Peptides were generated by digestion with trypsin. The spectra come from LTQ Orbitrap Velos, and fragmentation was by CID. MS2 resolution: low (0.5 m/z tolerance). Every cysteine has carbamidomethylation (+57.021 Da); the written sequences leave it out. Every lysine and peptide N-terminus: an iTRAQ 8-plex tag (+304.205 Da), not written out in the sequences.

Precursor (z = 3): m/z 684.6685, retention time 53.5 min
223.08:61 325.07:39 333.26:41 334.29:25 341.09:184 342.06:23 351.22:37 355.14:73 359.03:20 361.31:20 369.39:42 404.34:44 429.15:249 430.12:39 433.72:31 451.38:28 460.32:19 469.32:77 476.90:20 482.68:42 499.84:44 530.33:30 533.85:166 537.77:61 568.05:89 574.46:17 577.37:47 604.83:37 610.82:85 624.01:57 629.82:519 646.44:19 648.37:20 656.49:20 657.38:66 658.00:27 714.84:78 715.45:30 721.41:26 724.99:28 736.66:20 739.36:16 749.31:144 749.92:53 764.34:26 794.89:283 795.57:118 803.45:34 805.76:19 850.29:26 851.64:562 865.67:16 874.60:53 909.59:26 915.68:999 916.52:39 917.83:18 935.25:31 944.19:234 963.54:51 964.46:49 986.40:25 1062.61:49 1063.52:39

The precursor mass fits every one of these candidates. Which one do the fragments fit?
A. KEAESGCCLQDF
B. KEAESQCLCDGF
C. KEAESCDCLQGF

Option C: KEAESCDCLQGF.

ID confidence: secure
Fragment annotation:
  223.08 y2
  351.22 y3
  533.85 b4++
  657.38 b6++
  714.84 b7++
  739.36 y6
  794.89 b8++
  851.64 b9++
  909.59 a3
  915.68 b10++
  944.19 b11++
  986.40 y8